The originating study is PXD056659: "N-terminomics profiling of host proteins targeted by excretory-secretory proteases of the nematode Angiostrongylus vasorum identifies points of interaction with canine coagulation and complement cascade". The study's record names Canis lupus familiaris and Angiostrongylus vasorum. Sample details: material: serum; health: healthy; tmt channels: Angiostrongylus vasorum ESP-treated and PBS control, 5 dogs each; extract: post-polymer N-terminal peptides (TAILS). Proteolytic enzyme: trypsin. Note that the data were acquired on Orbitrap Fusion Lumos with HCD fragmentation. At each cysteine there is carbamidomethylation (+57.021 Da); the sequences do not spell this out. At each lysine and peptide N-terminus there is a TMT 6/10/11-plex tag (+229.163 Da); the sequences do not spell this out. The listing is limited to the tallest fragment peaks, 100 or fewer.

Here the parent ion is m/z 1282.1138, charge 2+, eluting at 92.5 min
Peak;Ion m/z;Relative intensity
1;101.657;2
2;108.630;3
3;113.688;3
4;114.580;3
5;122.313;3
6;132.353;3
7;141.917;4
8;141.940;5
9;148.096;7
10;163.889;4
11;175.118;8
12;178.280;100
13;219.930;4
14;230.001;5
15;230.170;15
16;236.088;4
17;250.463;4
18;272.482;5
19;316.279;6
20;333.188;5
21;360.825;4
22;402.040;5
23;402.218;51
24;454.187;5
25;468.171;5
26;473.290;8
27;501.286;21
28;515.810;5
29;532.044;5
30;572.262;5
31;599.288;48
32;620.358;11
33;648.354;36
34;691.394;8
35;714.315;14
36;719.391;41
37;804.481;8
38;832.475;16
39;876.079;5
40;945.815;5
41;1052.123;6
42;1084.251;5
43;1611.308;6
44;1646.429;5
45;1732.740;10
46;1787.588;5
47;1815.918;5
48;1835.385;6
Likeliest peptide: GDVFALPEDEYGVIDDHEGTR (0.90)
Modifications: only the fixed ones
Calculated mass: 2562.2077 Da
Bonds covered: 9 of 20
Order not fixed by the main ion series: G1-D2, P7-D15, H17-E18, G19-T20
Assigned peaks: y1 at 175.118, whole tag at 230.170, y3 at 333.188, b2 at 402.218, a3 at 473.290, b3 at 501.286, y5 at 599.288, a4 at 620.358, b4 at 648.354, a5 at 691.394, y6 at 714.315, b5 at 719.391, a6 at 804.481, b6 at 832.475